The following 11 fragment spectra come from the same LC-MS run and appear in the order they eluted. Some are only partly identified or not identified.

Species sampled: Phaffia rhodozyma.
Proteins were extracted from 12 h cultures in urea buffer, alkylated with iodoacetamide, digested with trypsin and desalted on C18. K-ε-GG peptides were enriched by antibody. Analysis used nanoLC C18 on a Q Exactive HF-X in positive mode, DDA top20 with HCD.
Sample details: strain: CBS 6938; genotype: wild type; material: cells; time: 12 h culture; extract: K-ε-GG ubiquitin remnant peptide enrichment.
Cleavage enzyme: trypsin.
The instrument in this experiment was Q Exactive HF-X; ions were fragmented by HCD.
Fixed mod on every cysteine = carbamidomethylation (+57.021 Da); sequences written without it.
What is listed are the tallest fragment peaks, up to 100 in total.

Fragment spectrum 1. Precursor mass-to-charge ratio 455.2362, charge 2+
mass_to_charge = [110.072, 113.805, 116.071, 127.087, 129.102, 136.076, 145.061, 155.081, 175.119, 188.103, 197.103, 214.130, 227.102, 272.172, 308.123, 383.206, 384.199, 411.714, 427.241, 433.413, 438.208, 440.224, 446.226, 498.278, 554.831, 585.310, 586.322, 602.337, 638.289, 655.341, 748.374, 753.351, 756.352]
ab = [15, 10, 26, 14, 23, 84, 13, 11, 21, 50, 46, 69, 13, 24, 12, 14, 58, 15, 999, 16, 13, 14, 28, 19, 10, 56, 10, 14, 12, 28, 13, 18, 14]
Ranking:
1) SGYSSRPR	80%
Labelled peaks: 175.119 [y_1] | 272.172 [y_2] | 602.337 [y_5] | 383.206 [y_6++] | 411.714 [y_7++] | 145.061 [b_2] | 308.123 [b_3] | 638.289 [b_6] | 498.278 [y_4-NH3] | 585.310 [y_5-NH3] | 748.374 [y_6-NH3] | 446.226 [precursor-H2O++] | 136.076 [imm. Y]

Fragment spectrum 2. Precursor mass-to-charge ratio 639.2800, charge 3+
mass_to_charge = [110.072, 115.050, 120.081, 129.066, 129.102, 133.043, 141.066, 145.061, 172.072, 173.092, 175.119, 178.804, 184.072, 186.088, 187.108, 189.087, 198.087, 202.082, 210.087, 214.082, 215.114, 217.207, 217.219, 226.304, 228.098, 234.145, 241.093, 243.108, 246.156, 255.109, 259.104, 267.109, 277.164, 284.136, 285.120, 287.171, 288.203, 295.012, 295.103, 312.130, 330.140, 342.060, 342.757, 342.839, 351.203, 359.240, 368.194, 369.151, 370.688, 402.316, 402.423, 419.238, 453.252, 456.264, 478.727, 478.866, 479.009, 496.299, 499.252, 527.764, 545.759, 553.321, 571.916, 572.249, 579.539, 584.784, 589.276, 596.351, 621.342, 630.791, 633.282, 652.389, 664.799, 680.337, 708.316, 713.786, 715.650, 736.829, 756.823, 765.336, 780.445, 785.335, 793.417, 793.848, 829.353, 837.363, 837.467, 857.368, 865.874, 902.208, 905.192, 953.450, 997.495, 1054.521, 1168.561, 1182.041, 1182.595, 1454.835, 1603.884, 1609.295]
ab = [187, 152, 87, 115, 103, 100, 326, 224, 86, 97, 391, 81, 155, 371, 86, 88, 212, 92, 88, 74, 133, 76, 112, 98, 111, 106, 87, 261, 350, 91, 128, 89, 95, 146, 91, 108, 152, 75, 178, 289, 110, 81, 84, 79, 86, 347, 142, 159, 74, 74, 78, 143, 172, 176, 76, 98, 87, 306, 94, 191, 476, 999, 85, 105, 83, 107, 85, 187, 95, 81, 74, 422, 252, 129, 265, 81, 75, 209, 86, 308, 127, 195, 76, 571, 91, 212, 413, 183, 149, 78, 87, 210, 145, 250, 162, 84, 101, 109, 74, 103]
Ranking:
1) GGAGSGGGSCNGCGQVGHLAR	75%
Labelled peaks: 175.119 [y_1] | 246.156 [y_2] | 359.240 [y_3] | 496.299 [y_4] | 553.321 [y_5] | 277.164 [y_5++] | 652.389 [y_6] | 780.445 [y_7] | 837.467 [y_8] | 419.238 [y_8++] | 997.495 [y_9] | 499.252 [y_9++] | 1054.521 [y_10] | 527.764 [y_10++] | 1168.561 [y_11] | 584.784 [y_11++] | 664.799 [y_12++] | 708.316 [y_13++] | 736.829 [y_14++] | 765.336 [y_15++] | 793.848 [y_16++] | 837.363 [y_17++] | 865.874 [y_18++] | 115.050 [b_2] | 186.088 [b_3] | 243.108 [b_4] | 330.140 [b_5] | 756.823 [y_15-NH3++] | 785.335 [y_16-NH3++] | 857.368 [y_18-NH3++] | 312.130 [b_5-H2O] | 369.151 [b_6-H2O] | 215.114 [a_4] | 129.066 [internal GA] | 145.061 [internal GS] | 172.072 [internal NG] | 184.072 [internal GSG-H2O] | 202.082 [internal GSG] | 259.104 [internal GSGG] | 110.072 [imm. H] | 133.043 [imm. C(cam)]

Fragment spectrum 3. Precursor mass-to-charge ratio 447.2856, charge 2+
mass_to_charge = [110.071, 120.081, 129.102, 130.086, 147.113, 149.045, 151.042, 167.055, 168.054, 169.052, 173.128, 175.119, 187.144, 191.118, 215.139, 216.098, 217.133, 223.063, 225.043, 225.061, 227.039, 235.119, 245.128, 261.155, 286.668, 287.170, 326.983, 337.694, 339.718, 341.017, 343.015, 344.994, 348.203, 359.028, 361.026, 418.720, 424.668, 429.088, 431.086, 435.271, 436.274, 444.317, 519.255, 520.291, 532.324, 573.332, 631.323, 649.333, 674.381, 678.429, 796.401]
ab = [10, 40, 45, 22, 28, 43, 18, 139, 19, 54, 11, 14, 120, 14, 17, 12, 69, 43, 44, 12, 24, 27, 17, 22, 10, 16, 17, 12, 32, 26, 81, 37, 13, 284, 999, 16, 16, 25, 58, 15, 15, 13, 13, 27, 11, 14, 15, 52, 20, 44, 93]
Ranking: not identified

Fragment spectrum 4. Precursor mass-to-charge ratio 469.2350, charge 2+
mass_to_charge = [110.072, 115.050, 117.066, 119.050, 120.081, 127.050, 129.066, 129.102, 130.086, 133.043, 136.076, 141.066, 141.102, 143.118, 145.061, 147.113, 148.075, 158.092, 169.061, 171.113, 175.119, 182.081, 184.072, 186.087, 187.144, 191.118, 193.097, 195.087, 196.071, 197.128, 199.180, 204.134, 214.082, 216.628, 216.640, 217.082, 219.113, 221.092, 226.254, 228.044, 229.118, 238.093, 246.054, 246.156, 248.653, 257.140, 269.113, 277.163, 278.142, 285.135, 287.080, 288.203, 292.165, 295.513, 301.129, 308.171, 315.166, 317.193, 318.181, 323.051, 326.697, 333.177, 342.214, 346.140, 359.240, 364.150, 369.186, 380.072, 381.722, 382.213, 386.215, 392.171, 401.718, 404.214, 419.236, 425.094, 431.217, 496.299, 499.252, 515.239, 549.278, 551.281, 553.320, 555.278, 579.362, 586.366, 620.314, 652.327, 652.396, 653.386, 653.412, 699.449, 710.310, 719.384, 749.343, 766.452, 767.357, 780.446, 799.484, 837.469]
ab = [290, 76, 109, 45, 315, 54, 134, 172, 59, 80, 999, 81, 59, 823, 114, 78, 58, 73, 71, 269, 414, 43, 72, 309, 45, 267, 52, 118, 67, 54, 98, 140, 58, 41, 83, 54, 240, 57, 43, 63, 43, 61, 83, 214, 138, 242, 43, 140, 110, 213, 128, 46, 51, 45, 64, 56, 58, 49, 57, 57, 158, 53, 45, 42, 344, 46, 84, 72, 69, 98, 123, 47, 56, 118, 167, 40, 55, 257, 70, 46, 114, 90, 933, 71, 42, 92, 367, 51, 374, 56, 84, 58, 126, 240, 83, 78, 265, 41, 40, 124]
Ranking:
1) GLDTFAEGK	98%
Labelled peaks: 147.113 [y_1] | 204.134 [y_2] | 333.177 [y_3] | 404.214 [y_4] | 551.281 [y_5] | 652.327 [y_6] | 767.357 [y_7] | 171.113 [b_2] | 129.102 [y_1-H2O] | 130.086 [y_1-NH3] | 315.166 [y_3-H2O] | 749.343 [y_7-H2O] | 143.118 [a_2] | 120.081 [imm. F]

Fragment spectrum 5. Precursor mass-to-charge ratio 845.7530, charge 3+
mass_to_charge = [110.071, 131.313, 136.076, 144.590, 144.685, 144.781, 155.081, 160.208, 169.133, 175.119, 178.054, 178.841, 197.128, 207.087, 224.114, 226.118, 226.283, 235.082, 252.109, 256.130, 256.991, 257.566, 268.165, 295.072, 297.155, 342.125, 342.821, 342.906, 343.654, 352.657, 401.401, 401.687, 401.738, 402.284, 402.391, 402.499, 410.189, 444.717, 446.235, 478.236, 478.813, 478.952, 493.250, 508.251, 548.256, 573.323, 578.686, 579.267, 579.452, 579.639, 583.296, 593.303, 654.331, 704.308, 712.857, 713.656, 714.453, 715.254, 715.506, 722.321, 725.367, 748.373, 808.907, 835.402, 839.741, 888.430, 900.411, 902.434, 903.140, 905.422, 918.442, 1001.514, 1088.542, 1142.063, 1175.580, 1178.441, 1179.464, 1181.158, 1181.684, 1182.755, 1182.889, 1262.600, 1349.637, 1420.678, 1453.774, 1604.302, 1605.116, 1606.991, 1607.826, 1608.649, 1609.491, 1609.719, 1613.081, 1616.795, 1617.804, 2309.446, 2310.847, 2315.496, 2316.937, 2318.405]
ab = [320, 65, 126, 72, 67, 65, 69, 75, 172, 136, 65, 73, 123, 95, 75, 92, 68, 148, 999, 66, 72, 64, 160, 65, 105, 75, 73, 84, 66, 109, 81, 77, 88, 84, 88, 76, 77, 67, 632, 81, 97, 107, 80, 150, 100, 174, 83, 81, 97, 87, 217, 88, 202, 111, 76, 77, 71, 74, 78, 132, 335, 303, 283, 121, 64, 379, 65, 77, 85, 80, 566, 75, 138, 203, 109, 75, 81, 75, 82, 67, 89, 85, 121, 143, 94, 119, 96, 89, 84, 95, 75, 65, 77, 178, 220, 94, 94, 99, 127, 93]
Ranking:
1) HNPAQSSPVPVASSSSLYAAHPSSR picked at isotope +1	99%
Labelled peaks: 175.119 [y_1] | 446.235 [y_4] | 583.296 [y_5] | 654.331 [y_6] | 725.367 [y_7] | 888.430 [y_8] | 444.717 [y_8++] | 1001.514 [y_9] | 1088.542 [y_10] | 1175.580 [y_11] | 1262.600 [y_12] | 1349.637 [y_13] | 1420.678 [y_14] | 1616.795 [y_16] | 808.907 [y_16++] | 1142.063 [y_23++] | 252.109 [b_2] | 548.256 [b_5] | 722.321 [b_7] | 410.189 [b_8++] | 918.442 [b_9] | 508.251 [b_10++] | 593.303 [b_12++] | 235.082 [b_2-NH3] | 704.308 [b_7-H2O] | 352.657 [b_7-H2O++] | 224.114 [a_2] | 839.741 [precursor-NH3+++] | 169.133 [internal PV-CO] | 197.128 [internal PV] | 268.165 [internal PVA] | 297.155 [internal PAQ] | 110.071 [imm. H] | 136.076 [imm. Y] | 1617.804 [y_16 iso1]

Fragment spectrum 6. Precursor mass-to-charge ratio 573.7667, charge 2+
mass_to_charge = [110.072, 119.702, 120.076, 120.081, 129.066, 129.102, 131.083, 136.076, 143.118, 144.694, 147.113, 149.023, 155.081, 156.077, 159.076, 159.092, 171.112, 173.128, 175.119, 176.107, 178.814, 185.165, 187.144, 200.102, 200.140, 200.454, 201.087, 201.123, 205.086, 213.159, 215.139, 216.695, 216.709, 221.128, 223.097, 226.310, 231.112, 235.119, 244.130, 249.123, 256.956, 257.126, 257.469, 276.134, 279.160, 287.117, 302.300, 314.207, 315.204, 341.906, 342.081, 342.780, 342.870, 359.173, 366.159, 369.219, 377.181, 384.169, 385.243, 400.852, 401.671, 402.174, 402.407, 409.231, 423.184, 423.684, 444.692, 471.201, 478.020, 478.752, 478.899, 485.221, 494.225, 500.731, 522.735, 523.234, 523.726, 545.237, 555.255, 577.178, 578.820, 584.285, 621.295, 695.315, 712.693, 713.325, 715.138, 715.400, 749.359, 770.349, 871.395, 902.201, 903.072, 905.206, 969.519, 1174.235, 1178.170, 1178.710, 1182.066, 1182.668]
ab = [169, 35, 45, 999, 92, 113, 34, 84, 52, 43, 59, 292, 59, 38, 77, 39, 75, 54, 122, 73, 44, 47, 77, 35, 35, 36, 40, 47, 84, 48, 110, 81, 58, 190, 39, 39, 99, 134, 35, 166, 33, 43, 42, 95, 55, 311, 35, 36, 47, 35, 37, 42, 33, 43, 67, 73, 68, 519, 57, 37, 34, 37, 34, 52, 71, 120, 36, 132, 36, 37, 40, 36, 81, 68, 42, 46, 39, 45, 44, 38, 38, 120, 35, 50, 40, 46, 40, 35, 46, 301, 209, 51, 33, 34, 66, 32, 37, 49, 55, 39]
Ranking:
1) GAFTGEISPHM	99%
Labelled peaks: 287.117 [y_2] | 384.169 [y_3] | 471.201 [y_4] | 584.285 [y_5] | 713.325 [y_6] | 770.349 [y_7] | 871.395 [y_8] | 129.066 [b_2] | 276.134 [b_3] | 377.181 [b_4] | 366.159 [y_3-H2O] | 695.315 [y_6-H2O] | 500.731 [y_9-H2O++] | 359.173 [b_4-H2O] | 545.237 [b_6-H2O] | 131.083 [internal TG-CO] | 159.076 [internal TG] | 173.128 [internal IS-CO] | 201.123 [internal IS] | 221.128 [internal FT-CO] | 231.112 [internal FT-H2O] | 235.119 [internal PH] | 249.123 [internal FT] | 110.072 [imm. H] | 120.081 [imm. F]

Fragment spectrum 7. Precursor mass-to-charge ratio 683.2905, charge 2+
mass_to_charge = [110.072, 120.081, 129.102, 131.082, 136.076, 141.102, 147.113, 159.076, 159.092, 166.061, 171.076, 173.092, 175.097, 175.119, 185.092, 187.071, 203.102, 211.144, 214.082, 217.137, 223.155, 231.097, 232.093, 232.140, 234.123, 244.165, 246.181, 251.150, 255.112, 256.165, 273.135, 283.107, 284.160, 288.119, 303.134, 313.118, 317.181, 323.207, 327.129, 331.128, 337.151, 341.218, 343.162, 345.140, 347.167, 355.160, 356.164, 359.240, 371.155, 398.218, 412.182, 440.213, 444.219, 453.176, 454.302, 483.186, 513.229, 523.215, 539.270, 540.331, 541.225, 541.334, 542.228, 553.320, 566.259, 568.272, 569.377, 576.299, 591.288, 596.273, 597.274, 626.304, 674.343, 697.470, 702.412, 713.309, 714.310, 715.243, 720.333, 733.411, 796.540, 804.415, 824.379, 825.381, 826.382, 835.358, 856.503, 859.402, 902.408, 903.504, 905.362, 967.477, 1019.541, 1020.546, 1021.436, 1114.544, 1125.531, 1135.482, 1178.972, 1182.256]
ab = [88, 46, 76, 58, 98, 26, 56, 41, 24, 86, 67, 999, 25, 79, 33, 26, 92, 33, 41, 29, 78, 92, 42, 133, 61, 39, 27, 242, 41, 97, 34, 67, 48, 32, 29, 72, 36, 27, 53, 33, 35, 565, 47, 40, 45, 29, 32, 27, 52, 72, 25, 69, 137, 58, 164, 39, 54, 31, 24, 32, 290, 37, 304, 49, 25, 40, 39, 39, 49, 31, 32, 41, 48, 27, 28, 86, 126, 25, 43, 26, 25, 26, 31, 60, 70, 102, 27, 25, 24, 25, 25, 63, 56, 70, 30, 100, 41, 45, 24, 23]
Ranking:
1) TENWDEFPN[Deamidated]GR	90%
Labelled peaks: 175.119 [y_1] | 232.140 [y_2] | 347.167 [y_3] | 444.219 [y_4] | 591.288 [y_5] | 720.333 [y_6] | 835.358 [y_7] | 1021.436 [y_8] | 1135.482 [y_9] | 231.097 [b_2] | 345.140 [b_3] | 327.129 [b_3-H2O] | 203.102 [a_2] | 120.081 [imm. F] | 159.092 [imm. W]

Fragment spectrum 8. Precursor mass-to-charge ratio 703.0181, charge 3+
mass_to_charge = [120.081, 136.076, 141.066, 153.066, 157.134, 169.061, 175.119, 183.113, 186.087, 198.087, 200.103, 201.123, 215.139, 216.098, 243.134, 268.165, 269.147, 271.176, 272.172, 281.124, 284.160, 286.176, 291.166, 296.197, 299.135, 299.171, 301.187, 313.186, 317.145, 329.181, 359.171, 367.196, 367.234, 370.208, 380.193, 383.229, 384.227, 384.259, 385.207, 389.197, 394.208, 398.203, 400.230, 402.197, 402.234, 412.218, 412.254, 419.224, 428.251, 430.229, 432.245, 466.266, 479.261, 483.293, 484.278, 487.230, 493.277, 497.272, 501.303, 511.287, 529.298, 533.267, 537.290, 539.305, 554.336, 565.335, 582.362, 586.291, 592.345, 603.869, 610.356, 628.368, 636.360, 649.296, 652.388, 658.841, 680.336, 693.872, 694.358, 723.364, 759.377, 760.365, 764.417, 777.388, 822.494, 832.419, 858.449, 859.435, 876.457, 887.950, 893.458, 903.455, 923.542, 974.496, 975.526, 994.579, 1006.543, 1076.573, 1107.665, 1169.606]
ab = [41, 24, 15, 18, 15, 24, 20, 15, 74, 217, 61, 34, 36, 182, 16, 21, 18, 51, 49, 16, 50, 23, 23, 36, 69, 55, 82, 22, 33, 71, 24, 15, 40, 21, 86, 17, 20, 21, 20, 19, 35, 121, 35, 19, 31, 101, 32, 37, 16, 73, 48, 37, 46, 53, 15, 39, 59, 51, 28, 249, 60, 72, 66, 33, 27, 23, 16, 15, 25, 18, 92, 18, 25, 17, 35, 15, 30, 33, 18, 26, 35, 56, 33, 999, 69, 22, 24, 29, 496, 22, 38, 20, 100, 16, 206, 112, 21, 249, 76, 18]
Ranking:
1) ANFSK[GG]EFYLEQVHQPR	90%
Labelled peaks: 175.119 [y_1] | 272.172 [y_2] | 400.230 [y_3] | 537.290 [y_4] | 269.147 [y_4++] | 636.360 [y_5] | 764.417 [y_6] | 893.458 [y_7] | 1006.543 [y_8] | 1169.606 [y_9] | 658.841 [y_10++] | 723.364 [y_11++] | 887.950 [y_13++] | 186.087 [b_2] | 169.061 [b_2-NH3] | 120.081 [imm. F] | 136.076 [imm. Y]

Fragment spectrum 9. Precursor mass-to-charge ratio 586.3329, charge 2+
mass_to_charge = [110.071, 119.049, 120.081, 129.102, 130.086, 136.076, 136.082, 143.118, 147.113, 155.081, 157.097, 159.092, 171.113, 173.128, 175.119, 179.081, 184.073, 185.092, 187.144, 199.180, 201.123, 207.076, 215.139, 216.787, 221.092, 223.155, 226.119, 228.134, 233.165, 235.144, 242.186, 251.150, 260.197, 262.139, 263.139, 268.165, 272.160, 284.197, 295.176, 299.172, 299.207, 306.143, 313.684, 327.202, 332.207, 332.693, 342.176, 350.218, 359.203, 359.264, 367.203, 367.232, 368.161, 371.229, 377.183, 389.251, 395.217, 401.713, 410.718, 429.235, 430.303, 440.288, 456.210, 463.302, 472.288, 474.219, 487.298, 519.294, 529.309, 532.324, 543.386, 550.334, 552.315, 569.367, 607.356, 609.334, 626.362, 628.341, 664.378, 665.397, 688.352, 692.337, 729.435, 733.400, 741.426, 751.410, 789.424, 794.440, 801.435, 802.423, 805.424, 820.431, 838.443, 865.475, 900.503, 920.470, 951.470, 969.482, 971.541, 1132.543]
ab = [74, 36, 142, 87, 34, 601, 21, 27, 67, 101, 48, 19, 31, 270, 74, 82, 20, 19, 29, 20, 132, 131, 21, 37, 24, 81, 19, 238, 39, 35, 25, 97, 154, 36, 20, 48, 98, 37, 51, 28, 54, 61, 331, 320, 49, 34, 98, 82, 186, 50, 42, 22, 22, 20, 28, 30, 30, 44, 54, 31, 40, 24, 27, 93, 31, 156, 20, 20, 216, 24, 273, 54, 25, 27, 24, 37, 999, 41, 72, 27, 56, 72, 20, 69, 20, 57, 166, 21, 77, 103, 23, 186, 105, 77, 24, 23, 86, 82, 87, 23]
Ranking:
1) TVAVLTLPDDK	90%
Labelled peaks: 147.113 [y_1] | 262.139 [y_2] | 474.219 [y_4] | 688.352 [y_6] | 801.435 [y_7] | 900.503 [y_8] | 971.541 [y_9] | 201.123 [b_2] | 272.160 [b_3] | 371.229 [b_4] | 129.102 [y_1-H2O] | 130.086 [y_1-NH3] | 456.210 [y_4-H2O] | 173.128 [a_2]

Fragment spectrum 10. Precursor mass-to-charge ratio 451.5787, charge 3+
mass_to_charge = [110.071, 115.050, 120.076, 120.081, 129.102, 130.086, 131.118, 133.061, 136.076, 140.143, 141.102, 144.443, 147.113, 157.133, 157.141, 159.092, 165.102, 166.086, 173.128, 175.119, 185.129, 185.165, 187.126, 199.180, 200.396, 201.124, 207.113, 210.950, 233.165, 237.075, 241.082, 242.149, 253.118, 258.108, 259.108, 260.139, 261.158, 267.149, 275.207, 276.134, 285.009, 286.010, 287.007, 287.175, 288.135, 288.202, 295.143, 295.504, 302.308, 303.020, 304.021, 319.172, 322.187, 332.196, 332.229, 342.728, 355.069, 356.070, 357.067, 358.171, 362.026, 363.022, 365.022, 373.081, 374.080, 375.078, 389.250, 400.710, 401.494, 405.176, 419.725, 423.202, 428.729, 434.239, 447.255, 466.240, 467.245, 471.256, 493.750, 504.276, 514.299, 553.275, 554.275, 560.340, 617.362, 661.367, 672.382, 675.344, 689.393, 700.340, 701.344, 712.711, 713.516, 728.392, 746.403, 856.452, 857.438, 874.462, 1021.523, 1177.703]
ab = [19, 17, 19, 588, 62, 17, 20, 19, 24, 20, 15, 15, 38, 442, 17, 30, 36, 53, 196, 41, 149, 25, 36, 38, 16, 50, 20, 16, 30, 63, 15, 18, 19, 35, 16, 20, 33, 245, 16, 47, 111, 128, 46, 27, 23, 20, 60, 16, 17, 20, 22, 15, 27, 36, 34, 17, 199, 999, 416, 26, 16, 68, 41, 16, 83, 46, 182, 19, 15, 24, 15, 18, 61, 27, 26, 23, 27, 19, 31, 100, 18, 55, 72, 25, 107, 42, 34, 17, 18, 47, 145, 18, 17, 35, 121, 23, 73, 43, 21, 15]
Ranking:
1) ALFFQELDK[GG]K	99%
Labelled peaks: 147.113 [y_1] | 389.250 [y_2] | 504.276 [y_3] | 617.362 [y_4] | 746.403 [y_5] | 874.462 [y_6] | 1021.523 [y_7] | 185.129 [b_2] | 332.196 [b_3] | 129.102 [y_1-H2O] | 130.086 [y_1-NH3] | 728.392 [y_5-H2O] | 856.452 [y_6-H2O] | 857.438 [y_6-NH3] | 428.729 [y_6-H2O++] | 157.133 [a_2] | 405.176 [internal FQE] | 423.202 [internal FFQ] | 471.256 [internal LDK[GG]] | 120.081 [imm. F]

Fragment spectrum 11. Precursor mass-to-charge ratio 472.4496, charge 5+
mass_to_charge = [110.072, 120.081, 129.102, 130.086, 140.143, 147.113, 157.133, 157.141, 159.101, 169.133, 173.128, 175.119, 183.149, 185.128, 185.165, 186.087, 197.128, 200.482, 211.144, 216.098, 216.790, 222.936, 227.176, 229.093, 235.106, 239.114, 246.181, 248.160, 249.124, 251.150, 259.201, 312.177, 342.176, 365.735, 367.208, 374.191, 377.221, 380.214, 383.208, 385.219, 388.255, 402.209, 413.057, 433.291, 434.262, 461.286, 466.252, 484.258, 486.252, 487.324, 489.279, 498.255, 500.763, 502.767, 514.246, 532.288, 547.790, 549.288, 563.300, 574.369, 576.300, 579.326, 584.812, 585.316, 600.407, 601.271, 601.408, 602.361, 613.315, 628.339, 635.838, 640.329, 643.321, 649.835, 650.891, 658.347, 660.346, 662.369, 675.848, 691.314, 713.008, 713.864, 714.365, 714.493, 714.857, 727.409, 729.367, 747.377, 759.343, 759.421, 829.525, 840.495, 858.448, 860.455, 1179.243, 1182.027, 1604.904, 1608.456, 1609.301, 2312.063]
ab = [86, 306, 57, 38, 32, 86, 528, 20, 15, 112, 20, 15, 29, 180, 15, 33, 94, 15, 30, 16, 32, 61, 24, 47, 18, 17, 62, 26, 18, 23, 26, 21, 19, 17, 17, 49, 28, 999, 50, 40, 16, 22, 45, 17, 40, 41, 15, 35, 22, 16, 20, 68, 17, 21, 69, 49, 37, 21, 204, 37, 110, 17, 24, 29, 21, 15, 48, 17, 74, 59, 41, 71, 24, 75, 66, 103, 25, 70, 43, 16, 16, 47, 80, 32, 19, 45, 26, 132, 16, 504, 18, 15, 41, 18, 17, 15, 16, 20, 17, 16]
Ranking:
1) FDRPQTLHVGFQALSQFHTK picked at isotope +1	99%
Labelled peaks: 147.113 [y_1] | 248.160 [y_2] | 385.219 [y_3] | 532.288 [y_4] | 660.346 [y_5] | 747.377 [y_6] | 374.191 [y_6++] | 860.455 [y_7] | 466.252 [y_8++] | 858.448 [b_7] | 498.255 [b_8++] | 547.790 [b_9++] | 576.300 [b_10++] | 649.835 [b_11++] | 713.864 [b_12++] | 129.102 [y_1-H2O] | 130.086 [y_1-NH3] | 367.208 [y_3-H2O] | 643.321 [y_5-NH3] | 729.367 [y_6-H2O] | 235.106 [a_2] | 110.072 [imm. H] | 120.081 [imm. F] | 714.365 [b_12++ iso1]